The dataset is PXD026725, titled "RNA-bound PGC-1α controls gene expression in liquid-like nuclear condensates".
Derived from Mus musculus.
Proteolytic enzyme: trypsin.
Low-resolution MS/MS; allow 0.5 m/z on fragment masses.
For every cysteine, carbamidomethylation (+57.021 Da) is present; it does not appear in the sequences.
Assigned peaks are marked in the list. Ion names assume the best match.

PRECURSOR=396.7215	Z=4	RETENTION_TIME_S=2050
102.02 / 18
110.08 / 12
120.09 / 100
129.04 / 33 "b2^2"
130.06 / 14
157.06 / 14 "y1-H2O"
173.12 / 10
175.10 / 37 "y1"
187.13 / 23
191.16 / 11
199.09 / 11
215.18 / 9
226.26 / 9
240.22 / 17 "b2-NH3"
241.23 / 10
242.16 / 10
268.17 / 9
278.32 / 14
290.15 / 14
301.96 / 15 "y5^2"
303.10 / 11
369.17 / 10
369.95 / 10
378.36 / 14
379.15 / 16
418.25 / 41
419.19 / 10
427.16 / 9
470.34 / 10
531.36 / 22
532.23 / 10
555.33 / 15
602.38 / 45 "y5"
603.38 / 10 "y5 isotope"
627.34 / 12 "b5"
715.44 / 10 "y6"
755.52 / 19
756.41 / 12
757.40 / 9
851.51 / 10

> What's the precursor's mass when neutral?
1582.857 Da, calculated as (m/z − 1.00728) × 4.

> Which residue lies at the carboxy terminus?
R, that is, arginine.

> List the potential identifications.
KQPSWLELGNKQR
P(correct): 0.99

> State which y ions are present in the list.
y1, y5 and y6.

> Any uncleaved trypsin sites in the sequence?
The enzyme failed to cut after K1 and K11, giving a count of 2.

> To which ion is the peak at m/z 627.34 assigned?
The identity of the m/z 627.34 peak is b5: the first 5 residues (KQPSW), charge 1+.

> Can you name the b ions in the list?
b2 and b5.